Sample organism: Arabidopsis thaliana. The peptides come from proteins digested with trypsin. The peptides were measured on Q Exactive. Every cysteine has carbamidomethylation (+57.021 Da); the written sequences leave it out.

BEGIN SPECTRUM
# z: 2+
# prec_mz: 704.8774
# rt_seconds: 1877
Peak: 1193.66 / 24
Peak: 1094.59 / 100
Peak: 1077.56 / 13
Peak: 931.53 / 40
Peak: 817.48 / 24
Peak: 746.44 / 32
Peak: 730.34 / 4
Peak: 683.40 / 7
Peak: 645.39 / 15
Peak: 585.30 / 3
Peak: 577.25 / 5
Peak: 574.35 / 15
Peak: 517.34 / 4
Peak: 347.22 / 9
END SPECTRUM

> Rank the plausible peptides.
NTVYNATAGGIISK
Confidence: near certain, 99%

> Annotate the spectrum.
y5	517.34
y6	574.35
y7	645.39
y8	746.44
y9	817.48
y10	931.53
y11	1094.59
y12	1193.66
y11-17	1077.56

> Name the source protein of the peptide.
Cytochrome f (petA, P56771), residues 203 to 216 (other genes whose proteins hold it: 1).

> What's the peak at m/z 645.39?
The annotation at m/z 645.39 is y7, which stands for the last 7 residues (AGGIISK), charge 1+.

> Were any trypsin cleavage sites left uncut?
It has none.

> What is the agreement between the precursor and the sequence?
Taking 704.8752 as the calculated m/z, the error equals +3.2 ppm.